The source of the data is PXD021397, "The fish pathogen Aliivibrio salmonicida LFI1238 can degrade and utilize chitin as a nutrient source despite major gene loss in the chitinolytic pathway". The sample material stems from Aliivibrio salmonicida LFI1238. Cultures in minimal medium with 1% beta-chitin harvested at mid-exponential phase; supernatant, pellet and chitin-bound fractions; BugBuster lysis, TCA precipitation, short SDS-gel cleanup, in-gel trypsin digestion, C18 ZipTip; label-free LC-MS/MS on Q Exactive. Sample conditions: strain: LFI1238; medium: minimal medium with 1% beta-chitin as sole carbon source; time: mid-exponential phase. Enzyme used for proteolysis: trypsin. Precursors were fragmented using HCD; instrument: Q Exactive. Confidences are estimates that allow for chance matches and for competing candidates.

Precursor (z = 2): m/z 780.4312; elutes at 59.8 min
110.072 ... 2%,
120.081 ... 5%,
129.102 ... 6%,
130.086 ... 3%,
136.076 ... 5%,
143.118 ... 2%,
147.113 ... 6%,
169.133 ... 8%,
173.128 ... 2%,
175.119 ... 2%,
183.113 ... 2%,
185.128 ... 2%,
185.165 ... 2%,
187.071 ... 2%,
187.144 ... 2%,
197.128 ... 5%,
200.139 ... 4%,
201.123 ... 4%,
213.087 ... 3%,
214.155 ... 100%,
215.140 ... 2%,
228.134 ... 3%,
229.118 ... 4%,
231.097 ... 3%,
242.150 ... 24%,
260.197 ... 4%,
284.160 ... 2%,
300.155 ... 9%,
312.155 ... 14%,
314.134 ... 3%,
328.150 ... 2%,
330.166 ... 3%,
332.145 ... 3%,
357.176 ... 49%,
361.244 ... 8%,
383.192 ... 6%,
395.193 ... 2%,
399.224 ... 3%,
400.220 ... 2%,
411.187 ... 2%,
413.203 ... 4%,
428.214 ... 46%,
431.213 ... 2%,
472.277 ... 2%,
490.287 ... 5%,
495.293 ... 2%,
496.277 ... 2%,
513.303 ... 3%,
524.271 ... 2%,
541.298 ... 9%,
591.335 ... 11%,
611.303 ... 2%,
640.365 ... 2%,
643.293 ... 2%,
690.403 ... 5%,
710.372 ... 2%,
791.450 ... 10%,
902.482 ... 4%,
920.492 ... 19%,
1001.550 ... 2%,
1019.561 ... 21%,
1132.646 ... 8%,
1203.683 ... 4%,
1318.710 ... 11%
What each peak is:
147.113 → y1 +K
260.197 → y2 +L
361.244 → y3 +T
490.287 → y4 +E
591.335 → y5 +T
690.403 → y6 +V
791.450 → y7 +T
920.492 → y8 +E
1019.561 → y9 +V
1132.646 → y10 +L
1203.683 → y11 +A
1318.710 → y12 +D
242.150 → b2 +[+57.0215]-AL
357.176 → b3 +D
428.214 → b4 +A
541.298 → b5 +L
640.365 → b6 +V
129.102 → y1-H2O
130.086 → y1-NH3
472.277 → y4-H2O
902.482 → y8-H2O
1001.550 → y9-H2O
214.155 → a2
400.220 → a4
513.303 → a5
173.128 → int(TV-CO)
183.113 → int(TV-H2O)
185.128 → int(AL)
187.071 → int(DA)
187.144 → int(TL-CO)
197.128 → int(TL-H2O)
201.123 → int(TV)
213.087 → int(ET-H2O)
215.140 → int(TL)
229.118 → int(LD)
231.097 → int(ET)
300.155 → int(LDA)
312.155 → int(VET-H2O)
314.134 → int(TET-H2O)
330.166 → int(VET)
332.145 → int(TET)
399.224 → int(DALV)
431.213 → int(ETVT)
Plausible peptides: {"[+57.0215]-ALDALVETVTETLK": "70%"}
Observed mass: 1558.848 Da